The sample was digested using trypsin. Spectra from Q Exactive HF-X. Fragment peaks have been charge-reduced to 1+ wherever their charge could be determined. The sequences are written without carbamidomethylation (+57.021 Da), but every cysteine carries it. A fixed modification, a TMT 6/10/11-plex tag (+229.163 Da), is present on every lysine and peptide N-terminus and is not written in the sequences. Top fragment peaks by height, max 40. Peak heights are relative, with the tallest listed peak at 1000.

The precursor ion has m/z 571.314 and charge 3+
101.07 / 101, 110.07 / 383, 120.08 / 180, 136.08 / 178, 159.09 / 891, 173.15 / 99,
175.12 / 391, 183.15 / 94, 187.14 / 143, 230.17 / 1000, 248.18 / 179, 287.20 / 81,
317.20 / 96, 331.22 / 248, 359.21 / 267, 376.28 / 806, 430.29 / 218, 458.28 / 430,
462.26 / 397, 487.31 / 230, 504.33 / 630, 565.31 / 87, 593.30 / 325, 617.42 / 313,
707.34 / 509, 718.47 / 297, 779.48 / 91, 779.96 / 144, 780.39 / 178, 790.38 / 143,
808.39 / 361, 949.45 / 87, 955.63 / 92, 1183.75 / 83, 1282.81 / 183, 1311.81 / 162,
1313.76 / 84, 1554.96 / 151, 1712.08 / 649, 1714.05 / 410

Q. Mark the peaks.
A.
- 376.28: y_1
- 504.33: y_2
- 617.42: y_3
- 718.47: y_4
- 331.22: b_1
- 462.26: b_2
- 593.30: b_3
- 707.34: b_4
- 808.39: b_5
- 487.31: y_2-NH3
- 790.38: b_5-H2O
- 780.39: a_5
- 565.31: precursor-H2O³⁺
- 101.07: Imm-Q
- 159.09: Imm-W
- 230.17: cleaved tag

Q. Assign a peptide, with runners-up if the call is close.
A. TMMNTWTLQK - 99%

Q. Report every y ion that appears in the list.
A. y1, y2, y3 and y4.

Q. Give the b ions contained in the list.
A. b1, b2, b3, b4 and b5.